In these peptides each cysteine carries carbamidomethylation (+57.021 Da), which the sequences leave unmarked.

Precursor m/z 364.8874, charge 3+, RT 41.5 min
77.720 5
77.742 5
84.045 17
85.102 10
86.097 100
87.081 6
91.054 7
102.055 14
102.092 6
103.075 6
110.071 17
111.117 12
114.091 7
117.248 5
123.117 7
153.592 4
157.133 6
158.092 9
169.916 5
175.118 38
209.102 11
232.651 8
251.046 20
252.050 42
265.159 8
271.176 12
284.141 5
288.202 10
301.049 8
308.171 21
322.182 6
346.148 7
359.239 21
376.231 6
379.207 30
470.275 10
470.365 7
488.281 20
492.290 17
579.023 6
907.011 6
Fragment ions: 175.118 = y1+ +R, 288.202 = y2+ +L, 359.239 = y3+ +A, 488.281 = y4+ +E, 308.171 = b3+ +AVH, 379.207 = b4+ +A, 492.290 = b5+ +L, 158.092 = y1-NH3+, 271.176 = y2-NH3+, 470.275 = y4-H2O+, 209.102 = HA internal, 84.045 = immonium E-H2O, 86.097 = immonium L/I, 102.055 = immonium E, 110.071 = immonium H
Sequences that fit:
1) AVHALIEALR - 0.99
Elemental formula: C49H85N15O13
Calculated mass: 1091.6451 Da
Intensity explained: 61%
Backbone bonds with an ion: 7 of 9
Source protein: HEAT repeat domain-containing protein (NITMOv2_4497, A0A0K2GIV6)
Neutral mass: 1091.640 Da

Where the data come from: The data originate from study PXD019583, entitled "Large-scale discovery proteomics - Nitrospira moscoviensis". The biological source of the sample is Nitrospira moscoviensis. Sample details: run type: fraction series; strain: M-1; genome: NZ_CP011801.1; material: cells; medium: NOB mineral salts medium with nitrite; setting: membrane bioreactor, steady state; extract: soluble protein fraction, high pH reversed-phase fractionated; fraction: high pH fraction 7. enzyme=trypsin. Instrument | Q Exactive.